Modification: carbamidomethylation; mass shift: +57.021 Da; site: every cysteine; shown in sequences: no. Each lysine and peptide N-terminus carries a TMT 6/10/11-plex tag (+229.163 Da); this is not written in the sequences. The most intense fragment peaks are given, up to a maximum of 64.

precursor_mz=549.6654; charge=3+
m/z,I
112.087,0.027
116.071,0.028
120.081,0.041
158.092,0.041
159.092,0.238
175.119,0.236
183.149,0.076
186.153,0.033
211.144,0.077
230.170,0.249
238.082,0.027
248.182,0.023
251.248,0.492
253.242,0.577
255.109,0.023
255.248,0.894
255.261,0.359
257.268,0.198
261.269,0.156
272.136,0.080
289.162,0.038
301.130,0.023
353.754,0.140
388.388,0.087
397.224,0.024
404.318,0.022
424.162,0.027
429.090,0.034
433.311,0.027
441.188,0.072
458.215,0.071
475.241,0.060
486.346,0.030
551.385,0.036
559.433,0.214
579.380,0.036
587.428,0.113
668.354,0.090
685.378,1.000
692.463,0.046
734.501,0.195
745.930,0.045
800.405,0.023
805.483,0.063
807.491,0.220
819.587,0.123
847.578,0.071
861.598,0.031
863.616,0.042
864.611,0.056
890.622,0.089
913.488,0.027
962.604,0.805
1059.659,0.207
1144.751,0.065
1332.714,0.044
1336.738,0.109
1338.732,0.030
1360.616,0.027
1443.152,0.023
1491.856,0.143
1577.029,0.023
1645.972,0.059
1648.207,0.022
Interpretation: KFLDPIWNR
Est. probability: 99%
Mods: only the fixed ones
Formula: C73[13C]8H125N17[15N]2O17
Theoretical neutral mass: 1645.9710 Da
Precursor mass error: +2.0 ppm
Bonds covered: 8 of 8
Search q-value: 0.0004
Fragment ions: 685.378: y5, 962.604: b4, 230.170: cleaved tag, 159.092: imm W, 175.119: y1, 559.433: a1, 1059.659: b5, 734.501: b2, 819.587: a3, 587.428: b1, 668.354: y5-NH3, 272.136: y2-NH3, 211.144: internal-PI, 183.149: internal-PI-CO, 458.215: y3-NH3, 847.578: b3, 475.241: y3, 120.081: imm F, 158.092: y1-NH3, 289.162: y2, 913.488: y7, 112.087: imm R-NH3, 397.224: internal-PIW, 800.405: y6, 301.130: internal-WN

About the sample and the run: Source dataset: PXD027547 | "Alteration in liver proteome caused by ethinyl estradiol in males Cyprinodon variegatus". The analysed material came from Cyprinodon variegatus. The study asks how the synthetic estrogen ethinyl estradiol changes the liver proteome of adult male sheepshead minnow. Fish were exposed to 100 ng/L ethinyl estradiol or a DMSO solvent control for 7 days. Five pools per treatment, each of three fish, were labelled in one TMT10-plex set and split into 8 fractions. Recorded for this sample: run type: fraction series; material: liver; sex: male; TMT mix: 5 ethinyl estradiol 100 ng/L pools and 5 solvent control (DMSO) pools; time: 7 days exposure. Protease: trypsin. MS used: LTQ Orbitrap Elite.